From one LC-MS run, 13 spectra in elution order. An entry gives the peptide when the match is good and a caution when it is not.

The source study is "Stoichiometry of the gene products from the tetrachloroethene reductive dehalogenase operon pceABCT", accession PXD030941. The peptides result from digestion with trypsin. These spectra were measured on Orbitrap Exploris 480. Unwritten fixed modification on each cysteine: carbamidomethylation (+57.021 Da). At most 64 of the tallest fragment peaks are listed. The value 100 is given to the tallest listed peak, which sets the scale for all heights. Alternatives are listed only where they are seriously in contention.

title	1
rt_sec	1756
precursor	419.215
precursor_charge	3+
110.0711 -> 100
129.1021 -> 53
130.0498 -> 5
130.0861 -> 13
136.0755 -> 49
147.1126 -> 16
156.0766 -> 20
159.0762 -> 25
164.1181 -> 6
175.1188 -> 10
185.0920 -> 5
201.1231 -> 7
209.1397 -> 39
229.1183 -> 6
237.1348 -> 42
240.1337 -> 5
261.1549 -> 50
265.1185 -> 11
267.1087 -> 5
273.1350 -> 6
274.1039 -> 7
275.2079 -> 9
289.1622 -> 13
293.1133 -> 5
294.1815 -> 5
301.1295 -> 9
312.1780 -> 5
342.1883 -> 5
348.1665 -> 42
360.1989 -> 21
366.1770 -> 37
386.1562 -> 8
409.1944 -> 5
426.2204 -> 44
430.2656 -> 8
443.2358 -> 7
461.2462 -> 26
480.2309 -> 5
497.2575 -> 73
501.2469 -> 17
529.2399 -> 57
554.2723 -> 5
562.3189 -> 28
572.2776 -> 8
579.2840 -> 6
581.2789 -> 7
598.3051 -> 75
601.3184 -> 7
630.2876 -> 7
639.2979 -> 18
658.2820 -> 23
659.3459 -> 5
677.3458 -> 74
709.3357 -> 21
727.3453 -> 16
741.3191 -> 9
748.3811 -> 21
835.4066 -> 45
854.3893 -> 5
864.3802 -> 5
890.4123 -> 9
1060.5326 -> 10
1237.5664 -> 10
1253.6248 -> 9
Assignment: no peptide assigned
Observed mass: 1254.623 Da

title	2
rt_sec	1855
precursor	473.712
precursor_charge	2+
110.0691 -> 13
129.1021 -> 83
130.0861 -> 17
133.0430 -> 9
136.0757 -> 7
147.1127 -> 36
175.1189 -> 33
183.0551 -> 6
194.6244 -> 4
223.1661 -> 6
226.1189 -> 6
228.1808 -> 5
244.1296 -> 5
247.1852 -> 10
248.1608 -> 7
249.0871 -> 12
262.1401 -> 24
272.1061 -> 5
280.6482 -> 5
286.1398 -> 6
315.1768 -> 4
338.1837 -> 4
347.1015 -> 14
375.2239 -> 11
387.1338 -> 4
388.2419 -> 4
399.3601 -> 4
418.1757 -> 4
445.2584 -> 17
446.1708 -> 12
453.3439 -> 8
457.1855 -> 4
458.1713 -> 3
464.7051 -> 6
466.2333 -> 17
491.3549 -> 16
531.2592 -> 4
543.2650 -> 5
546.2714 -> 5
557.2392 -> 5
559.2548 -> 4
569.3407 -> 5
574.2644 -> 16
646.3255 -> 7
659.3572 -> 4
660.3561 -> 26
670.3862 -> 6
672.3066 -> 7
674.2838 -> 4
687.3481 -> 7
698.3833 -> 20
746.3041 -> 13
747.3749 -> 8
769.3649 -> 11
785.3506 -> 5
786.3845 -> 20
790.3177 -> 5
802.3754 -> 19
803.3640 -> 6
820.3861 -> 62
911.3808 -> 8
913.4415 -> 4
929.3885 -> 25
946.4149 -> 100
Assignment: CPEGDGRR - less likely
Observed mass: 945.409 Da
Fragment annotation: 175.1189 -> y1, 388.2419 -> y3, 280.6482 -> y5++, 786.3845 -> y7, 387.1338 -> b3, 543.2650 -> y5-NH3, 672.3066 -> y6-NH3, 769.3649 -> y7-NH3, 133.0430 -> a1, 464.7051 -> precursor-H2O++, 946.4149 -> precursor

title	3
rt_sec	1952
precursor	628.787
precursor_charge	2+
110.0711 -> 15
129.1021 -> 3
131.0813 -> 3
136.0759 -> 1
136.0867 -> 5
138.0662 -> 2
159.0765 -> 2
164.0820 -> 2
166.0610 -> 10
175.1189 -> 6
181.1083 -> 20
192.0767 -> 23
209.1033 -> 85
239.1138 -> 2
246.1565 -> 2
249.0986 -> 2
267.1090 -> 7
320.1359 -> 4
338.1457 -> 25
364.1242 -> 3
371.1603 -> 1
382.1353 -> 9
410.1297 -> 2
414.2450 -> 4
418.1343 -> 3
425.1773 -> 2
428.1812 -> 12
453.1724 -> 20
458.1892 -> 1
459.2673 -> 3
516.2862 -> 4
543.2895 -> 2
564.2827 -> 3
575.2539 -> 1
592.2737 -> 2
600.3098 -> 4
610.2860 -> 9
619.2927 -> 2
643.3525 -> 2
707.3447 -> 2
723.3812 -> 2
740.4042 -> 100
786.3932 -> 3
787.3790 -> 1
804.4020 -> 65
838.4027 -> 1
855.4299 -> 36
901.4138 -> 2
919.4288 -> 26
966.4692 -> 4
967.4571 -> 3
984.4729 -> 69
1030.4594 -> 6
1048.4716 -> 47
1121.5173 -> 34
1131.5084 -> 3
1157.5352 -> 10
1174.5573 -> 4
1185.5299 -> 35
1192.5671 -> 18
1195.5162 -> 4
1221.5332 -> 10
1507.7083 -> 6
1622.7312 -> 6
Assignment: AHEDPTM(ox)NVAR - almost certain
Molecular formula: C50H81N17O19S
Observed mass: 1255.559 Da
Cleavage: one end was not made by the enzyme
Stretches of unproven order: T6-M7, N8-V9
Fragment annotation: 175.1189 -> y1, 246.1565 -> y2, 459.2673 -> y4, 707.3447 -> y6, 804.4020 -> y7, 919.4288 -> y8, 1048.4716 -> y9, 1185.5299 -> y10, 209.1033 -> b2, 338.1457 -> b3, 453.1724 -> b4, 643.3525 -> y6-CH4SO, 740.4042 -> y7-CH4SO, 786.3932 -> y7-H2O, 787.3790 -> y7-NH3, 855.4299 -> y8-CH4SO, 901.4138 -> y8-H2O, 984.4729 -> y9-CH4SO, 1030.4594 -> y9-H2O, 320.1359 -> b3-H2O, 181.1083 -> a2, 425.1773 -> a4, 239.1138 -> internal-HE-CO, 249.0986 -> internal-HE-H2O, 267.1090 -> internal-HE, 364.1242 -> internal-HED-H2O, 382.1353 -> internal-HED, 110.0711 -> immonium H

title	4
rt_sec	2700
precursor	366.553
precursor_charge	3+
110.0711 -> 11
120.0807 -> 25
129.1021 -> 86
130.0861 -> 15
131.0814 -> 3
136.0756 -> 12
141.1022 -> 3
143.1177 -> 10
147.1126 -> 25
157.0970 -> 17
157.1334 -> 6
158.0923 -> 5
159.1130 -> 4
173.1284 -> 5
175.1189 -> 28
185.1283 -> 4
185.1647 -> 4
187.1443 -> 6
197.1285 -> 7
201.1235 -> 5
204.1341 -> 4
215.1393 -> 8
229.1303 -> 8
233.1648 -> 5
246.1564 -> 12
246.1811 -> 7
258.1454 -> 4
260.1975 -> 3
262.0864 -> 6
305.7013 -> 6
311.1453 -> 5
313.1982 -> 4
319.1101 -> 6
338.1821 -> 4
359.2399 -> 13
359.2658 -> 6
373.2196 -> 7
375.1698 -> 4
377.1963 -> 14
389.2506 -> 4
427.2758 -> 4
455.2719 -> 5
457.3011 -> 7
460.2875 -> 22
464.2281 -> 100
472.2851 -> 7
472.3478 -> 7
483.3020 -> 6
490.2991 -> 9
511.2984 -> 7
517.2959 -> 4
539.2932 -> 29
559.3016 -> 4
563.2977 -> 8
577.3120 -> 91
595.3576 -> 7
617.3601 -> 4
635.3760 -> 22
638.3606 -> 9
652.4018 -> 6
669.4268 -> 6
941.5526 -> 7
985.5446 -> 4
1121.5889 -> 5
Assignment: GVRPEVTLAR - almost certain
Molecular formula: C47H84N16O14
Observed mass: 1096.637 Da
Cleavage: one end was not made by the enzyme
Stretches of unproven order: G1-V2, P4-E5
Fragment annotation: 175.1189 -> y1, 246.1564 -> y2, 359.2399 -> y3, 460.2875 -> y4, 941.5526 -> y8, 157.0970 -> b2, 313.1982 -> b3, 539.2932 -> b5, 638.3606 -> b6, 158.0923 -> y1-NH3, 229.1303 -> y2-NH3, 129.1021 -> a2, 511.2984 -> a5

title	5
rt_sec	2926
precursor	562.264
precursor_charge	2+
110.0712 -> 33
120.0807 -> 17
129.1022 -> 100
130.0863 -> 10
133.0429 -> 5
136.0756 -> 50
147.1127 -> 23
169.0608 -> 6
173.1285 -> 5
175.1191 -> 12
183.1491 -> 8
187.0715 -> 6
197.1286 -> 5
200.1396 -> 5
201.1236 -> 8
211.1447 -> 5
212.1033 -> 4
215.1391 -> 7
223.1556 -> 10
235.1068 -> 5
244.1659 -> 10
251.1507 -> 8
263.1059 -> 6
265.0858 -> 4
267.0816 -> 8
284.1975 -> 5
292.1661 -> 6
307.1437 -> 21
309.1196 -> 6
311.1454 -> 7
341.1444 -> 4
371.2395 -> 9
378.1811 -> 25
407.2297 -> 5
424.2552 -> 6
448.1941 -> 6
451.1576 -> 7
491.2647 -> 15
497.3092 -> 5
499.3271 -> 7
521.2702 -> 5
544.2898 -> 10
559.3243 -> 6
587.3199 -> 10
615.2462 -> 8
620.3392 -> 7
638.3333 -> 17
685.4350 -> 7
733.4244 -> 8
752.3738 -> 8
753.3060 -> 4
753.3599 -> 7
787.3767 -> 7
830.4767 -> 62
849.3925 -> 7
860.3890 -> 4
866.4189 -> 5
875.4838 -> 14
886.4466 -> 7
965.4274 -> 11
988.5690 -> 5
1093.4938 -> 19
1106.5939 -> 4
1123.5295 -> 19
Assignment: EGANNFLACK - almost certain
Molecular formula: C47H74N14O16S
Observed mass: 1122.513 Da
Cleavage: one end was not made by the enzyme
Stretches of unproven order: E1-G2
Fragment annotation: 147.1127 -> y1, 307.1437 -> y2, 378.1811 -> y3, 491.2647 -> y4, 638.3333 -> y5, 752.3738 -> y6, 866.4189 -> y7, 187.0715 -> b2, 129.1022 -> y1-H2O, 130.0863 -> y1-NH3, 849.3925 -> y7-NH3, 169.0608 -> b2-H2O, 615.2462 -> b6-H2O, 120.0807 -> immonium F, 133.0429 -> immonium C(cam)

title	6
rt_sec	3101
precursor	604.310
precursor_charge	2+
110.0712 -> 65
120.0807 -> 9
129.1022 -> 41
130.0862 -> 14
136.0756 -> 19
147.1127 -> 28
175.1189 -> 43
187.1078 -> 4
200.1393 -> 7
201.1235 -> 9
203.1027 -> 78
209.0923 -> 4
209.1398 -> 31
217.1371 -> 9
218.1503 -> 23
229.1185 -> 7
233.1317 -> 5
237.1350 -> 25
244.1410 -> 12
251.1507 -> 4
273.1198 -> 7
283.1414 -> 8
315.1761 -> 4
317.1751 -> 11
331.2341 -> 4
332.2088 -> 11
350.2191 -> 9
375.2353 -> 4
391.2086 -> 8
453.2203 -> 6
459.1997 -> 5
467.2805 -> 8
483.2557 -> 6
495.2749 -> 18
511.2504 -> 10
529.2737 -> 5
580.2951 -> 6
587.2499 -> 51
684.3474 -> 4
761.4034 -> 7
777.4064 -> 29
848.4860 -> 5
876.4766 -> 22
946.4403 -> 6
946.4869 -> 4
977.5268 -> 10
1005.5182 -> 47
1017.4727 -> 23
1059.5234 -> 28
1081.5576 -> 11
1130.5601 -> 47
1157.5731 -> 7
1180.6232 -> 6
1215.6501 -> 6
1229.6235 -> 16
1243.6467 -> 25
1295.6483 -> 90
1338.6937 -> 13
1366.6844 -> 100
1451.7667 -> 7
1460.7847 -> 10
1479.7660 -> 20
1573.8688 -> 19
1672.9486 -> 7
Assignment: MIIHPGQVEPS - more likely than not
Observed mass: 1206.605 Da
Fragment annotation: 203.1027 -> y2, 495.2749 -> b4, 777.4064 -> b7, 876.4766 -> b8, 1005.5182 -> b9, 217.1371 -> a2, 467.2805 -> a4, 848.4860 -> a8, 977.5268 -> a9, 283.1414 -> internal-PGQ, 511.2504 -> internal-PGQVE, 110.0712 -> immonium H

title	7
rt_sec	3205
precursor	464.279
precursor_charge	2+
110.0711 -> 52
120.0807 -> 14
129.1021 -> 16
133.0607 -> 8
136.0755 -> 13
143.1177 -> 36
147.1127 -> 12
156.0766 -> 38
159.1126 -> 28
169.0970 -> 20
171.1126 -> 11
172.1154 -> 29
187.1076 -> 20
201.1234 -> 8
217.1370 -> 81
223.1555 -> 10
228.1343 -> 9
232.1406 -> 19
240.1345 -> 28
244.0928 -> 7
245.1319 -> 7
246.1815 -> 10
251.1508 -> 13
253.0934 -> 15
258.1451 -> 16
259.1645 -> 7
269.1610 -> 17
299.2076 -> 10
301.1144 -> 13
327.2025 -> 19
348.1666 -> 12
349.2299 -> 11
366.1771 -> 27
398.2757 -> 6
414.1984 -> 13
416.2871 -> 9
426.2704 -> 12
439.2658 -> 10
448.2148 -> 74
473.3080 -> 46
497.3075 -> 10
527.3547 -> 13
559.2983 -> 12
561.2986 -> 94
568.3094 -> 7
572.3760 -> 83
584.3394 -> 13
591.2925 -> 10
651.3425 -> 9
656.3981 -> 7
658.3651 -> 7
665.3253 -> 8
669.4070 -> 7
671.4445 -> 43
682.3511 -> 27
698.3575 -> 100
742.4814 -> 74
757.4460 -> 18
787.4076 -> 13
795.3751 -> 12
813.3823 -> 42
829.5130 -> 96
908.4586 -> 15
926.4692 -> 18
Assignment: GITEGPLLK - more likely than not
Observed mass: 926.543 Da
Fragment annotation: 147.1127 -> y1, 527.3547 -> y5, 656.3981 -> y6, 757.4460 -> y7, 171.1126 -> b2, 129.1021 -> y1-H2O, 143.1177 -> a2

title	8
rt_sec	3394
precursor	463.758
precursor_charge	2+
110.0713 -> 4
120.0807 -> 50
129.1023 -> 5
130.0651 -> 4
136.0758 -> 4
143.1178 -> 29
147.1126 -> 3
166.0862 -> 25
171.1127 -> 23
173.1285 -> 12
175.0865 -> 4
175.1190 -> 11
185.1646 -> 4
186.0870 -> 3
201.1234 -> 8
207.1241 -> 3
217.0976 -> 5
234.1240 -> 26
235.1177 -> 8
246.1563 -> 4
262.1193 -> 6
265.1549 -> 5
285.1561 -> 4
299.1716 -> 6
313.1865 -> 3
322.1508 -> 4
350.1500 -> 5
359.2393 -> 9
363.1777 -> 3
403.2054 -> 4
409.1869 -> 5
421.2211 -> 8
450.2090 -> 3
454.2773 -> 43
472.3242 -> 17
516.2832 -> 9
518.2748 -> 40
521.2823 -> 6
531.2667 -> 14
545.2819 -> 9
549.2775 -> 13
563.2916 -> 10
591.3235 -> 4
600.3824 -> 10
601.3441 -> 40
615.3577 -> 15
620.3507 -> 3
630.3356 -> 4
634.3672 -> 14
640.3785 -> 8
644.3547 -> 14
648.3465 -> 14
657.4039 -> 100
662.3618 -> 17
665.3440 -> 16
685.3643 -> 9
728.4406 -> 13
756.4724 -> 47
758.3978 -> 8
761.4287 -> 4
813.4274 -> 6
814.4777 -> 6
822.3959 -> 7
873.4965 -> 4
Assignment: IGAPHSVVF - almost certain
Molecular formula: C44H67N11O11
Observed mass: 925.501 Da
Cleavage: one end was not made by the enzyme
Stretches of unproven order: P4-S6
Fragment annotation: 166.0862 -> y1, 265.1549 -> y2, 685.3643 -> y6, 813.4274 -> y8, 171.1127 -> b2, 563.2916 -> b6, 662.3618 -> b7, 761.4287 -> b8, 545.2819 -> b6-H2O, 644.3547 -> b7-H2O, 143.1178 -> a2, 634.3672 -> a7, 322.1508 -> internal-PHS, 363.1777 -> internal-GAPH, 421.2211 -> internal-PHSV, 110.0713 -> immonium H, 120.0807 -> immonium F

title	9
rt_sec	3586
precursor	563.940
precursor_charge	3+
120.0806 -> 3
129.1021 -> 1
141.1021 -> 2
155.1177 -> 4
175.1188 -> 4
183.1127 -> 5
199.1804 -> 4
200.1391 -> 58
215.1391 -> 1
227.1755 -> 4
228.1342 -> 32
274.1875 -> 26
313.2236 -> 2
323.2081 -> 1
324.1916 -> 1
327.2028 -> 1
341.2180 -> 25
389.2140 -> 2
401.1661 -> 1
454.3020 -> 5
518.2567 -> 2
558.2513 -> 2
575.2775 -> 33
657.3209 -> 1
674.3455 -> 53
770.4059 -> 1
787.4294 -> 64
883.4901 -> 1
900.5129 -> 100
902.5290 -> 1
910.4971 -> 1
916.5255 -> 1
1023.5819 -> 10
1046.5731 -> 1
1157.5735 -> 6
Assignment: EAFANPGDHFGLVGMK - about even
Observed mass: 1688.798 Da
Fragment annotation: 1157.5735 -> y11, 129.1021 -> y1-H2O, 120.0806 -> immonium F

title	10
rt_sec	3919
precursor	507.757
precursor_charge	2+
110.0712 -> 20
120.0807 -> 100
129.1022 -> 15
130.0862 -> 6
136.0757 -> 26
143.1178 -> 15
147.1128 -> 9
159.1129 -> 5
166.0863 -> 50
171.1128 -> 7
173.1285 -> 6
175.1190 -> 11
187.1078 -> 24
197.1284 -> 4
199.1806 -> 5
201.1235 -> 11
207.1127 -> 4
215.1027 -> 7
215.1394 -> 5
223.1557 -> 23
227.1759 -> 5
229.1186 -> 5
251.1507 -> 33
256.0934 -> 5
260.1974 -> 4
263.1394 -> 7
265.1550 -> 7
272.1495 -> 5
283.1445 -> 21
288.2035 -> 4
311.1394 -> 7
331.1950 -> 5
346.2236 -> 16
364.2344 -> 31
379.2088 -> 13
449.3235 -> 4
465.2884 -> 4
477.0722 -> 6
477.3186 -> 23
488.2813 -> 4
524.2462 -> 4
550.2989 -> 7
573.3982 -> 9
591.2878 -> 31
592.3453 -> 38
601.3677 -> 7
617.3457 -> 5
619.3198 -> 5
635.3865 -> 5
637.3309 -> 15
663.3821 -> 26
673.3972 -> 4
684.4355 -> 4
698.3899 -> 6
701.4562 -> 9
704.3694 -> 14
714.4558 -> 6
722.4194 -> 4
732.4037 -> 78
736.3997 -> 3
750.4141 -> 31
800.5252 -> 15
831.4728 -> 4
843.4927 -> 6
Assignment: FYLPDFGR - about even
Observed mass: 1013.499 Da
Fragment annotation: 175.1190 -> y1, 379.2088 -> y3, 591.2878 -> y5, 704.3694 -> y6, 311.1394 -> b2, 283.1445 -> a2, 120.0807 -> immonium F, 136.0757 -> immonium Y

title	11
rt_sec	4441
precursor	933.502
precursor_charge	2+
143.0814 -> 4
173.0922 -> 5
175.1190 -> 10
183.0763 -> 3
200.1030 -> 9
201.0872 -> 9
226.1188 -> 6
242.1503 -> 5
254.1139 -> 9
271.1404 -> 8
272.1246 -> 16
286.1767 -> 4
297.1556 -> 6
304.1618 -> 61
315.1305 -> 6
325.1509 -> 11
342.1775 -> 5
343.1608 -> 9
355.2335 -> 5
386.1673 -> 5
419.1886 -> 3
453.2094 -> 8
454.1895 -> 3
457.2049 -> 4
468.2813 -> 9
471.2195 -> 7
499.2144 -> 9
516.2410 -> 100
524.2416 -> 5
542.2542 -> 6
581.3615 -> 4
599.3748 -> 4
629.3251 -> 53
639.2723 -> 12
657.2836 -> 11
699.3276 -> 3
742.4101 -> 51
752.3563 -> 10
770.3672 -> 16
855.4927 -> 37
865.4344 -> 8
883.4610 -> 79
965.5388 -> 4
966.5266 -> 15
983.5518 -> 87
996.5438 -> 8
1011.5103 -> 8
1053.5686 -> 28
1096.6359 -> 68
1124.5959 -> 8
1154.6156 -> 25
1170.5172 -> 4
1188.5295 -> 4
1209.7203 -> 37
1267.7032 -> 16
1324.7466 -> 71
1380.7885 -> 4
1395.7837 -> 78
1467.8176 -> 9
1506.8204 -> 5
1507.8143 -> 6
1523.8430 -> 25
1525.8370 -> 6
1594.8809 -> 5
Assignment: EAAAQADLIQILLPDER - almost certain
Molecular formula: C81H136N22O28
Observed mass: 1864.989 Da
Cleavage: one end was not made by the enzyme
Stretches of unproven order: E1-A2
Fragment annotation: 175.1190 -> y1, 304.1618 -> y2, 419.1886 -> y3, 516.2410 -> y4, 629.3251 -> y5, 742.4101 -> y6, 855.4927 -> y7, 983.5518 -> y8, 1096.6359 -> y9, 1209.7203 -> y10, 1324.7466 -> y11, 1395.7837 -> y12, 1523.8430 -> y13, 1594.8809 -> y14, 201.0872 -> b2, 272.1246 -> b3, 343.1608 -> b4, 471.2195 -> b5, 542.2542 -> b6, 657.2836 -> b7, 770.3672 -> b8, 1011.5103 -> b10, 1124.5959 -> b11, 499.2144 -> y4-NH3, 965.5388 -> y8-H2O, 966.5266 -> y8-NH3, 1506.8204 -> y13-NH3, 183.0763 -> b2-H2O, 254.1139 -> b3-H2O, 325.1509 -> b4-H2O, 453.2094 -> b5-H2O, 454.1895 -> b5-NH3, 524.2416 -> b6-H2O, 639.2723 -> b7-H2O, 752.3563 -> b8-H2O, 865.4344 -> b9-H2O, 173.0922 -> a2, 143.0814 -> internal-AA, 200.1030 -> internal-AQ, 242.1503 -> internal-IQ, 271.1404 -> internal-AAQ, 315.1305 -> internal-QAD, 342.1775 -> internal-AAAQ, 355.2335 -> internal-LIQ, 386.1673 -> internal-AQAD, 1507.8143 -> y13-NH3 M+1

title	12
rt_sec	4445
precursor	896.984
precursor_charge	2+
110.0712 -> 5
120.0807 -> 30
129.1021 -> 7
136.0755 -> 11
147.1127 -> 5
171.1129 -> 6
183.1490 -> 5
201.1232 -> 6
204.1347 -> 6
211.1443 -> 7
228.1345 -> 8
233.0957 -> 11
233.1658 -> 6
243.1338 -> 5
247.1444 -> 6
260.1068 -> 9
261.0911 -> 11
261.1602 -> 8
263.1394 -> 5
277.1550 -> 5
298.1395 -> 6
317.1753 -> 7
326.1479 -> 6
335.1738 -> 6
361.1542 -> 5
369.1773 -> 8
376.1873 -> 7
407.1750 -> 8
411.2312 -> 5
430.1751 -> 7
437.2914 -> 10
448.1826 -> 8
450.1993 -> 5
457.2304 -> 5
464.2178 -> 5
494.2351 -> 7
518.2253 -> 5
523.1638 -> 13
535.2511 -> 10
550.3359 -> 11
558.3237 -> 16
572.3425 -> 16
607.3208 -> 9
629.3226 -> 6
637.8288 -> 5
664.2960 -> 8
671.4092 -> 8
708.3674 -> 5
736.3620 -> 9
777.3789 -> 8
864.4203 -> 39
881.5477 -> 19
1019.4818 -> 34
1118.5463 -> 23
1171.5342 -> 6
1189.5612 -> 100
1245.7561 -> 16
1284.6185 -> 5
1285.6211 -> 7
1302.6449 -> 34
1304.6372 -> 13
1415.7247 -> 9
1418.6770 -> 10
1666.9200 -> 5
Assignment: NELHIEQPGNGIIFVL - highly likely
Molecular formula: C82H129N21O24
Observed mass: 1791.953 Da
Cleavage: one end was not made by the enzyme
Stretches of unproven order: N1-H4, P8-G11, F14-L16
Fragment annotation: 494.2351 -> b4, 607.3208 -> b5, 736.3620 -> b6, 864.4203 -> b7, 1189.5612 -> b11, 1302.6449 -> b12, 1415.7247 -> b13, 708.3674 -> b13++, 1285.6211 -> b12-NH3, 326.1479 -> internal-PGNG, 110.0712 -> immonium H, 120.0807 -> immonium F

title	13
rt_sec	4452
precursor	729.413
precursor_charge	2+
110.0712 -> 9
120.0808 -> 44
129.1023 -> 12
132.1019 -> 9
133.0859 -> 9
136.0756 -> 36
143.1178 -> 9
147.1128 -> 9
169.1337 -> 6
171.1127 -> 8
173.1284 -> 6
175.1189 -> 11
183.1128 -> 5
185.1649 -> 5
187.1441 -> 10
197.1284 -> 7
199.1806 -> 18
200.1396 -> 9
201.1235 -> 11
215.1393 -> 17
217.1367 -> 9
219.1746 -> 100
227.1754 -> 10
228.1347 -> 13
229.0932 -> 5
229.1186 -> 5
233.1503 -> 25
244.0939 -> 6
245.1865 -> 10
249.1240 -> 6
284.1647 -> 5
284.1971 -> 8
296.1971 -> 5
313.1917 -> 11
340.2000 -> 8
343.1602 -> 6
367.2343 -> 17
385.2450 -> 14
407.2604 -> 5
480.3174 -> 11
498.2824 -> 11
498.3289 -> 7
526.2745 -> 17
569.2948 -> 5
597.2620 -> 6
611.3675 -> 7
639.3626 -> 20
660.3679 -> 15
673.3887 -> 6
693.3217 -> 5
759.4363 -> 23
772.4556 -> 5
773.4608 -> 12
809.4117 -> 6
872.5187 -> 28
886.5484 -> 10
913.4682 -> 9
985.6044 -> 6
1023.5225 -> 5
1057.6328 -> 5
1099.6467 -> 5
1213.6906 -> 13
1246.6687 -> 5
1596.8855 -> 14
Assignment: MINNLLVAIVSDR - highly likely
Molecular formula: C63H112N18O19S
Observed mass: 1456.811 Da
Cleavage: one end was not made by the enzyme
Stretches of unproven order: M1-I2, A8-D12
Fragment annotation: 175.1189 -> y1, 660.3679 -> y6, 759.4363 -> y7, 872.5187 -> y8, 985.6044 -> y9, 1099.6467 -> y10, 1213.6906 -> y11, 217.1367 -> a2